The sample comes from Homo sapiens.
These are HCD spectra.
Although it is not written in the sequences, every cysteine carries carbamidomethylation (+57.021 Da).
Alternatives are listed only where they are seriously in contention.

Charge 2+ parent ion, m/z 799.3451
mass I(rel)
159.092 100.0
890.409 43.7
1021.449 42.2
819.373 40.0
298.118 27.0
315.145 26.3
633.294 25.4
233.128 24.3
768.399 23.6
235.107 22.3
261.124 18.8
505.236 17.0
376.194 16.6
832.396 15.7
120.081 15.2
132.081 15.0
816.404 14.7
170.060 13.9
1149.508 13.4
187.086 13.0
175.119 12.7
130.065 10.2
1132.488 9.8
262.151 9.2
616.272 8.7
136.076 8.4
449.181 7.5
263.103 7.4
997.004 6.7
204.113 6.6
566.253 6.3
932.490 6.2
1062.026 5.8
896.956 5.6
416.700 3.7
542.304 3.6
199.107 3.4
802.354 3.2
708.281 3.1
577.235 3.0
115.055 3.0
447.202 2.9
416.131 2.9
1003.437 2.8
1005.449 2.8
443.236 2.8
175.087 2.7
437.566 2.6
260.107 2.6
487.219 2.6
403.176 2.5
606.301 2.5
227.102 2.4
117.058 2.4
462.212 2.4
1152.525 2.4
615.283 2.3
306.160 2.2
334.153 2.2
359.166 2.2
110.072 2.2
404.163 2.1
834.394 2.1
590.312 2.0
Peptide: DFWQMAWQENSR, 99%
PTMs: none; Chemical formula: C71H96N20O21S; Monoisotopic mass: 1596.6780 Da; Precursor mass error: -1.4 ppm; Matched intensity: 63%; Cleavages seen: 10 of 11; Source protein: Tyrosine-protein phosphatase non-receptor type 6 (PTPN6, P29350); Location: 334-345; Taxon: Homo sapiens; Observed mass: 1596.676 Da
Explained peaks:
120.081: F immonium
159.092: W immonium
175.119: y1
235.107: a2
260.107: internal QM
262.151: y2
263.103: b2
306.160: internal FW-CO
315.145: internal WQ
334.153: internal FW
359.166: y3-NH3
376.194: y3
449.181: b3
462.212: internal FWQ
505.236: y4
566.253: y9-H2O^2
577.235: b4
615.283: y5-H2O
616.272: y5-NH3
633.294: y5
708.281: b5
802.354: y6-NH3
819.373: y6
890.409: y7
1003.437: y8-H2O
1021.449: y8
1132.488: y9-NH3
1149.508: y9